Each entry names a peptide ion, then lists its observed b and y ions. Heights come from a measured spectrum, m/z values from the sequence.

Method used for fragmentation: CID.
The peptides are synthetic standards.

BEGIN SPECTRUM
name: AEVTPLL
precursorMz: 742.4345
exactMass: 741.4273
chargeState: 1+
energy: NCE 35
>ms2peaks
(245.186) 2.0 <y2>
(342.239) 100.0 <y3>
(401.203) 9.0 <b4>
(443.286) 16.0 <y4>
(498.256) 3.0 <b5>
(542.355) 5.0 <y5>
(611.340) 35.0 <b6>
END SPECTRUM

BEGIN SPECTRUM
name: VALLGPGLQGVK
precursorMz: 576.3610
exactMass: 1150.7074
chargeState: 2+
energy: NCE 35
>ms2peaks
(171.113) 3.0 <b2>
(284.197) 31.0 <b3>
(303.203) 6.0 <y3>
(349.713) 2.0 <y7^2+>
(378.224) 2.0 <y8^2+>
(397.281) 20.0 <b4>
(431.261) 4.0 <y4>
(434.766) 6.0 <y9^2+>
(454.302) 21.0 <b5>
(491.308) 41.0 <y10^2+>
(526.827) 5.0 <y11^2+>
(544.345) 4.0 <y5>
(601.367) 2.0 <y6>
(608.377) 1.0 <b7>
(698.420) 56.0 <y7>
(721.461) 4.0 <b8>
(755.441) 100.0 <y8>
(849.519) 6.0 <b9>
(868.525) 23.0 <y9>
(906.541) 1.0 <b10>
(981.609) 5.0 <y10>
(1005.609) 9.0 <b11>
END SPECTRUM

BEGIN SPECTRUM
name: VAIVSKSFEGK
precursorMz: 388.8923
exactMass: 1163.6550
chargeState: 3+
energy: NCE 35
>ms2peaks
(171.113) 10.0 <b2>
(204.134) 3.0 <y2>
(284.197) 3.0 <b3>
(441.240) 15.0 <y8^2+>
(481.271) 1.0 <b9^2+>
(497.782) 100.0 <y9^2+>
(533.301) 31.0 <y10^2+>
(567.277) 2.0 <y5>
END SPECTRUM

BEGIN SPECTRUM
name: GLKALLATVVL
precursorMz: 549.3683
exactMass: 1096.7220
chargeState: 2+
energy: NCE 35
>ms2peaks
(231.170) 17.0 <y2>
(299.208) 2.0 <b3>
(330.239) 3.0 <y3>
(384.753) 6.0 <b8^2+>
(431.286) 12.0 <y4>
(434.287) 23.0 <b9^2+>
(464.315) 2.0 <y9^2+>
(483.329) 8.0 <b5>
(483.821) 100.0 <b10^2+>
(502.324) 9.0 <y5>
(520.858) 15.0 <y10^2+>
(596.413) 12.0 <b6>
(615.408) 6.0 <y6>
(667.450) 20.0 <b7>
(768.498) 9.0 <b8>
(799.529) 3.0 <y8>
(867.566) 39.0 <b9>
(966.635) 9.0 <b10>
END SPECTRUM

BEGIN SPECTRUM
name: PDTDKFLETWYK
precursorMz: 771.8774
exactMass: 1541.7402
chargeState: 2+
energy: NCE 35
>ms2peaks
(310.176) 15.5 <y2>
(314.135) 8.6 <b3>
(409.208) 3.4 <b7^2+>
(429.162) 36.2 <b4>
(473.729) 6.9 <b8^2+>
(493.753) 8.6 <y7^2+>
(496.255) 13.8 <y3>
(524.253) 10.3 <b9^2+>
(557.257) 22.4 <b5>
(597.303) 63.8 <y4>
(617.293) 12.1 <b10^2+>
(665.838) 100.0 <y10^2+>
(698.825) 12.1 <b11^2+>
(704.325) 19.0 <b6>
(723.351) 31.0 <y11^2+>
(726.346) 62.1 <y5>
(817.409) 15.5 <b7>
(839.430) 51.7 <y6>
(946.452) 34.5 <b8>
(986.498) 68.9 <y7>
(1047.499) 10.3 <b9>
(1114.593) 36.2 <y8>
(1229.620) 12.1 <y9>
(1233.579) 22.4 <b10>
(1330.668) 8.6 <y10>
(1396.642) 20.7 <b11>
END SPECTRUM

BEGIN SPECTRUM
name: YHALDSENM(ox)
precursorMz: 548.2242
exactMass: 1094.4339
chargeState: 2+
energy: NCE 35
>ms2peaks
(166.053) 24.0 <y1>
(280.096) 60.0 <y2>
(301.130) 24.0 <b2>
(372.167) 16.0 <b3>
(409.139) 12.0 <y3>
(465.701) 20.0 <b8^2+>
(466.693) 56.0 <y8^2+>
(485.251) 56.0 <b4>
(496.171) 44.0 <y4>
(600.278) 60.0 <b5>
(611.198) 28.0 <y5>
(687.310) 24.0 <b6>
(724.282) 8.0 <y6>
(795.319) 12.0 <y7>
(816.352) 92.0 <b7>
(930.395) 100.0 <b8>
(932.378) 8.0 <y8>
END SPECTRUM

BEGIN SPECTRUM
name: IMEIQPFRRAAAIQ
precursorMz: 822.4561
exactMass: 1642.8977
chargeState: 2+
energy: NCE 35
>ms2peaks
(245.132) 4.0 <b2>
(260.160) 3.0 <y2>
(374.174) 17.2 <b3>
(466.775) 1.0 <y8^2+>
(487.258) 4.0 <b4>
(515.301) 8.1 <y9^2+>
(579.331) 5.1 <y10^2+>
(586.324) 10.1 <b9^2+>
(615.317) 4.0 <b5>
(621.842) 7.1 <b10^2+>
(629.373) 13.1 <y6>
(635.873) 100.0 <y11^2+>
(657.361) 11.1 <b11^2+>
(692.880) 41.4 <b12^2+>
(700.394) 8.1 <y12^2+>
(712.370) 2.0 <b6>
(749.422) 81.8 <b13^2+>
(765.914) 32.3 <y13^2+>
(785.474) 3.0 <y7>
(1015.539) 7.1 <b8>
(1029.595) 9.1 <y9>
(1157.654) 2.0 <y10>
(1171.641) 2.0 <b9>
(1270.738) 1.0 <y11>
(1384.752) 2.0 <b12>
(1497.836) 1.0 <b13>
END SPECTRUM

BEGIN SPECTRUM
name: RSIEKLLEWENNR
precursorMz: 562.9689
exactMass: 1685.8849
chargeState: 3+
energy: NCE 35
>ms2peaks
(175.119) 2.4 <y1>
(243.637) 4.8 <b4^2+>
(244.140) 2.4 <b2>
(289.162) 3.6 <y2>
(307.685) 1.2 <b5^2+>
(357.224) 8.4 <b3>
(359.667) 7.2 <y5^2+>
(364.227) 24.1 <b6^2+>
(403.205) 21.7 <y3>
(420.769) 27.7 <b7^2+>
(424.188) 1.2 <y6^2+>
(480.730) 4.8 <y7^2+>
(485.290) 14.5 <b8^2+>
(486.267) 45.8 <b4>
(532.247) 44.6 <y4>
(537.272) 6.0 <y8^2+>
(578.330) 6.0 <b9^2+>
(601.320) 3.6 <y9^2+>
(614.362) 36.1 <b5>
(642.851) 22.9 <b10^2+>
(699.872) 4.8 <b11^2+>
(718.327) 100.0 <y5>
(722.383) 2.4 <y11^2+>
(727.446) 20.5 <b6>
(756.894) 4.8 <b12^2+>
(765.899) 6.0 <y12^2+>
(840.530) 6.0 <b7>
(847.369) 62.6 <y6>
(960.453) 24.1 <y7>
(969.573) 2.4 <b8>
(1073.537) 2.4 <y8>
END SPECTRUM

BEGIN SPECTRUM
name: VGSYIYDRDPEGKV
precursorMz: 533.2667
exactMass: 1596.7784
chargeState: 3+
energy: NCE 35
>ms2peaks
(157.097) 1.4 <b2>
(244.129) 2.8 <b3>
(265.153) 7.0 <y5^2+>
(303.203) 8.5 <y3>
(400.717) 4.2 <y7^2+>
(407.193) 1.4 <b4>
(458.230) 5.6 <y8^2+>
(477.738) 1.4 <b8^2+>
(520.277) 2.8 <b5>
(539.762) 21.1 <y9^2+>
(596.304) 32.4 <y10^2+>
(644.325) 1.4 <y6>
(648.299) 2.8 <b11^2+>
(677.836) 16.9 <y11^2+>
(683.340) 1.4 <b6>
(721.352) 94.4 <y12^2+>
(740.857) 32.4 <b13^2+>
(749.862) 100.0 <y13^2+>
END SPECTRUM

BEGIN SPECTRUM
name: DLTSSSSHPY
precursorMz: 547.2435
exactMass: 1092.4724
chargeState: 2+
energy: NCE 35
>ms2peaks
(182.081) 8.2 <y1>
(229.118) 36.7 <b2>
(279.134) 18.4 <y2>
(330.166) 28.6 <b3>
(416.193) 12.2 <y3>
(417.198) 6.1 <b4>
(433.188) 24.5 <y8^2+>
(456.707) 10.2 <b9^2+>
(489.730) 4.1 <y9^2+>
(503.225) 22.4 <y4>
(504.230) 12.2 <b5>
(590.257) 24.5 <y5>
(591.262) 12.2 <b6>
(677.289) 30.6 <y6>
(678.294) 12.2 <b7>
(764.321) 63.3 <y7>
(815.353) 16.3 <b8>
(865.369) 100.0 <y8>
(912.406) 6.1 <b9>
END SPECTRUM